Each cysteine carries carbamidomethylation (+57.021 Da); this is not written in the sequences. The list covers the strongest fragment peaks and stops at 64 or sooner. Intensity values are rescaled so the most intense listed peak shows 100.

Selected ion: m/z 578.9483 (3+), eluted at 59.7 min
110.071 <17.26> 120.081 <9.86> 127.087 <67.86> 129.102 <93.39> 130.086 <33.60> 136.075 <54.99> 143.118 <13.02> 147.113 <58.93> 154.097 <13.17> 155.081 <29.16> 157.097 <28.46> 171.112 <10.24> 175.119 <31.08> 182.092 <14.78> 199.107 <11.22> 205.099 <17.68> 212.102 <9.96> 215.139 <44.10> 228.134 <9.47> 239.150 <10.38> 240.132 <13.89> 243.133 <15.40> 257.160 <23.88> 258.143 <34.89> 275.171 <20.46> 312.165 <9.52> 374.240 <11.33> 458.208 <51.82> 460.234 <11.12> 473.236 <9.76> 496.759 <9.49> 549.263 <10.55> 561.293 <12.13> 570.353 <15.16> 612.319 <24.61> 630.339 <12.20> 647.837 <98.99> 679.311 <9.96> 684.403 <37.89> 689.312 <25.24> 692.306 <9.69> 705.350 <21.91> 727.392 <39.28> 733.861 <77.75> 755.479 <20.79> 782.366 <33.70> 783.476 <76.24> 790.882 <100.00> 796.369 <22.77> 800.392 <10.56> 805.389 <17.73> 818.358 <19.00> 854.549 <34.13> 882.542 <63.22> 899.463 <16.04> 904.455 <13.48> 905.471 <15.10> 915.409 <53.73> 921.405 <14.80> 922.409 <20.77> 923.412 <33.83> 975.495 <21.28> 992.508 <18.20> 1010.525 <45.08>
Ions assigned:
175.12: y1 +R
460.23: y4 +MGP
630.34: y6 +GL
727.39: y7 +P
612.32: y12^2+
647.84: y13^2+ +A
705.35: y14^2+ +D
733.86: y15^2+ +G
790.88: y16^2+ +N
155.08: b2 +GP
312.17: y3-17
782.37: y16-17^2+
127.09: a2
Candidate: GPNGDAGRPGEPGLMGPR 0.99
Formula: C71H115N25O24S
Matched intensity: 30%
Protein: Collagen alpha-2(I) chain (Col1a2, Q01149)
Residues: 439-456
Organism: Mus musculus
Neutral mass: 1733.823 Da
Residues the ladder does not order: G1-P2, G7-E11, G13-L14, M15-P17
Looks chimeric with: IRELTAVVQK, charge 2, m/z 578.85; its peaks: y1 147.11, y2 275.17, y3 374.24, b6 684.40, b7 783.48, b8 882.54

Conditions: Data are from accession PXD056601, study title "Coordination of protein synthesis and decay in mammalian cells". Organism(s): Mus musculus. Digestion protease: trypsin. Fragmentation was carried out by HCD, with Orbitrap Exploris 480 as the instrument.